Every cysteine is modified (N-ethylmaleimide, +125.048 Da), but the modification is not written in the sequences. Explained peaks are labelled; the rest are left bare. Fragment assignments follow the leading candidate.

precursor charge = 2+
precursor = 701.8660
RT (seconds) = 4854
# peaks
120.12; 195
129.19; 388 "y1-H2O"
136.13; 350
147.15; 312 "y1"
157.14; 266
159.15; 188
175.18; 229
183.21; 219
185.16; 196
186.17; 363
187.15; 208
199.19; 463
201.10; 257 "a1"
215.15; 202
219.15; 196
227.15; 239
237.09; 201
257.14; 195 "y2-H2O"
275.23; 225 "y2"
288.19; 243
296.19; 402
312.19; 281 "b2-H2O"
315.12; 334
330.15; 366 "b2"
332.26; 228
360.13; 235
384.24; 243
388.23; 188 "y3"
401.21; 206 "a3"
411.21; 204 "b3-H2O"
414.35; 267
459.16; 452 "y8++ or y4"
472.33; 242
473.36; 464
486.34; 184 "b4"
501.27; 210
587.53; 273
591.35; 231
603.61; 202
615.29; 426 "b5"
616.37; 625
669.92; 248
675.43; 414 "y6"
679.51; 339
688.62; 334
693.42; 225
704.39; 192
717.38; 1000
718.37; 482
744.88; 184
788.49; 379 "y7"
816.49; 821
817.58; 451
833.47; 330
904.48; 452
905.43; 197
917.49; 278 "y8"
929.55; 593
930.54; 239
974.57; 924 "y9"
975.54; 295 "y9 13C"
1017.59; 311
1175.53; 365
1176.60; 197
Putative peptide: CTVGEITDALKK
Match probability: 0.99
PTMs: only the fixed ones
Calculated mass: 1401.7174 Da
Precursor mass error: +0.1 ppm
Matched intensity: 29%
Backbone bonds with an ion: 8 of 11
Precursor neutral mass: 1401.717 Da
Residues whose order the peaks leave open: C1-T2, T7-A9

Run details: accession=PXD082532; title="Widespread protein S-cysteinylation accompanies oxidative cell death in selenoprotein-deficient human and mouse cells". Organisms in this study: Homo sapiens and Mus musculus. In situ TCA precipitation, lysis with NEM thiol blocking, acetone re-precipitation, in-gel trypsin digestion; C18 nanoLC 130-min gradient, Orbitrap Fusion Lumos with FAIMS (-40/-55/-70 V), DDA with HCD and ion-trap MS2. Cleaved with trypsin. Fragmentation by HCD; spectra measured on Orbitrap Fusion Lumos. Fragment tolerance: 0.5 m/z.